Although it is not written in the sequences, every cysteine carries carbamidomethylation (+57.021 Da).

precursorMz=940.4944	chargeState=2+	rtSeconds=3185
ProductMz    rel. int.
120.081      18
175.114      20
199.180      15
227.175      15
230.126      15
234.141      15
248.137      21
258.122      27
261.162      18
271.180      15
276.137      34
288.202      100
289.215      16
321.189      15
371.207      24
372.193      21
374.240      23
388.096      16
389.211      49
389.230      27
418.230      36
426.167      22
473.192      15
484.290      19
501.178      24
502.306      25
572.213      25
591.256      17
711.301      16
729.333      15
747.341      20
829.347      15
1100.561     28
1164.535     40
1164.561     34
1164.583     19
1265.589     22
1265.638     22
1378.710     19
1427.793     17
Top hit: QFILLTPQSM[Oxidation]SSLPSSK (90%)
Chemical formula: C83H138N20O27S; Mass error: -1.0 ppm; Explained intensity: 41%; Taxon: Mus musculus; Observed mass: 1878.974 Da
Ion assignments: 120.081 F immonium, 234.141 y2, 248.137 a2, 258.122 b2-18, 276.137 b2, 371.207 b3-18, 372.193 b3-17, 389.211 b3, 418.230 y4, 484.290 b4-18, 502.306 b4, 1100.561 y11-64, 1164.561 y11, 1265.589 y12, 1378.710 y13

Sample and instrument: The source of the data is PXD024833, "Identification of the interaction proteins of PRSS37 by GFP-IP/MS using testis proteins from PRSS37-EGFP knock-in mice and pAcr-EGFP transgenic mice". Source organism: Mus musculus. The study seeks interaction partners of the testis serine protease PRSS37. GFP immunoprecipitations from testis lysates of PRSS37-EGFP knock-in heterozygous mice (three) were compared with those from pAcr-EGFP transgenic mice (three), which served as negative controls for nonspecific binding to anti-GFP beads. Experimental condition: material: testis; genotype: PRSS37-EGFP knock-in heterozygous; extract: anti-GFP immunoprecipitation. Proteins were proteolysed with trypsin. Measurements were performed with TripleTOF 5600 as the instrument.